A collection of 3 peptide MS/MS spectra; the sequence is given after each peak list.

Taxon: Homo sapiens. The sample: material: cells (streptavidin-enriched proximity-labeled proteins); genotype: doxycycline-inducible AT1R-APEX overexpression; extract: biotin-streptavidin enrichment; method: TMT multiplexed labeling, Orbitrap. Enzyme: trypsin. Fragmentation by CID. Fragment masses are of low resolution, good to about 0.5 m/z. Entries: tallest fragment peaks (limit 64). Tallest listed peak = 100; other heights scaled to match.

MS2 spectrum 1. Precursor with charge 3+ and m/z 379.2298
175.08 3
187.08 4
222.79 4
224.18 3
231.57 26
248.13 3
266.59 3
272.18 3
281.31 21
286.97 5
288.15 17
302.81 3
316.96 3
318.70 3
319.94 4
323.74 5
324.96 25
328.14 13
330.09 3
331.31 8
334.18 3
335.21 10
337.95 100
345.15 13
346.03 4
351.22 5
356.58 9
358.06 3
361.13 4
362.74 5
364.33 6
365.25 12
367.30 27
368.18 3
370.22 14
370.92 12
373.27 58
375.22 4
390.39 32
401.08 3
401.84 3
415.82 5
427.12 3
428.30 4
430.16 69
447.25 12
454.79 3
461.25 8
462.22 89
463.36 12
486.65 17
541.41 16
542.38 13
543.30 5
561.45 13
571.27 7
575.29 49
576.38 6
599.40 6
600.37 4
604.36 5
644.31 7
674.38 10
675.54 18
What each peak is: y6(2+) or b4(2+) at 337.95, y4 or b2 at 462.22, precursor-H2O(3+) at 373.27, b3 at 575.29, y4(2+) at 231.57, y5(2+) at 281.31, y2 at 288.15, y5 at 561.45, y6 or b4 at 674.38, b1 at 331.31, b3 M+1 at 576.38, y3 at 375.22, y1 at 175.08
Top hit: [TMT6plex]-TMLVSSLR
Certainty: 95%
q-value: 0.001 | Specificity: one end was not made by the enzyme

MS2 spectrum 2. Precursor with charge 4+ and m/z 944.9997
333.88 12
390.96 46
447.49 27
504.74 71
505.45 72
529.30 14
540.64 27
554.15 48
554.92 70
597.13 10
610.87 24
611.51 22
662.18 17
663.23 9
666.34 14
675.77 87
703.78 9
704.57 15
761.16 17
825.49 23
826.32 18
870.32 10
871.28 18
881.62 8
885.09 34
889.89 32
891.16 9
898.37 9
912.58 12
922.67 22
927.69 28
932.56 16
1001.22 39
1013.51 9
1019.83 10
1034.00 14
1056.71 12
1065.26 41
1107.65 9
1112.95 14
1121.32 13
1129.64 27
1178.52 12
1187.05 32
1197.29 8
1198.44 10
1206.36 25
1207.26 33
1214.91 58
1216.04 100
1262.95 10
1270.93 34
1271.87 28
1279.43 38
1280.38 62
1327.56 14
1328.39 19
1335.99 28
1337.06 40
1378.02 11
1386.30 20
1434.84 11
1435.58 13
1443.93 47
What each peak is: b29(3+) at 1216.04, b10(2+) at 675.77, b7(2+) at 504.74, y20(2+) at 1214.91, b8(2+) at 554.15, b5(2+) at 390.96, y21(2+) at 1279.43, b14(2+) at 889.89, y22(2+) at 1335.99, b6(2+) at 447.49, b9(2+) at 610.87, b13(2+) at 825.49, y6 at 662.18, b12(2+) at 761.16, b3 at 529.30, b4 at 666.34, b4(2+) at 333.88, b16(2+) at 1019.83, y22(3+) at 891.16, y9 at 1013.51, y6 M+1 at 663.23, b8 at 1107.65, b11(2+) at 703.78
Top hit: [TMT6plex]-LGEHNIDVLEGNEQFINAAK[TMT6plex]IITHPNFNGN
Certainty: 99%
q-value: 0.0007 | Specificity: one end was not made by the enzyme

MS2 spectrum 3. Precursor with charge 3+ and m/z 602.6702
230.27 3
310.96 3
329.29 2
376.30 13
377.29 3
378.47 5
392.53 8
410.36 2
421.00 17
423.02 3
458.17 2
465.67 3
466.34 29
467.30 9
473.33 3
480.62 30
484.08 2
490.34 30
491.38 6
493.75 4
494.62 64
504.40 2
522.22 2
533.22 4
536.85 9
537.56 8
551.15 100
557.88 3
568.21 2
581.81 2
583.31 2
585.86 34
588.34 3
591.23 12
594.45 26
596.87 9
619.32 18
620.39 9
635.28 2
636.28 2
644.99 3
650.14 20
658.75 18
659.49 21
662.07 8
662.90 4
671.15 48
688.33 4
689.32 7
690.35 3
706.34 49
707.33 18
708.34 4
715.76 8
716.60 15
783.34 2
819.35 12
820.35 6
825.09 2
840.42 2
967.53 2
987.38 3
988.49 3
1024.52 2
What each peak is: b8(2+) at 551.15, b7(2+) at 494.62, y4 at 706.34, y10(2+) at 671.15, y2 at 490.34, b2 at 466.34, b9(2+) at 594.45, b10-H2O(2+) at 650.14, y3 at 619.32, y4 M+1 at 707.33, b10(2+) at 658.75, b6(2+) at 421.00, y1 at 376.30, y5 at 819.35, precursor-H2O(3+) at 596.87, b2 M+1 at 467.30, b11(2+) at 715.76, y2 M+1 at 491.38, y5 M+1 at 820.35, y2-NH3 at 473.33, y1 M+1 at 377.29, y5(2+) at 410.36, b1 at 329.29, b6 at 840.42
Top hit: [TMT6plex]-VHPGYGFLSENK[TMT6plex]
Certainty: 99%
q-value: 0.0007 | Specificity: one end was not made by the enzyme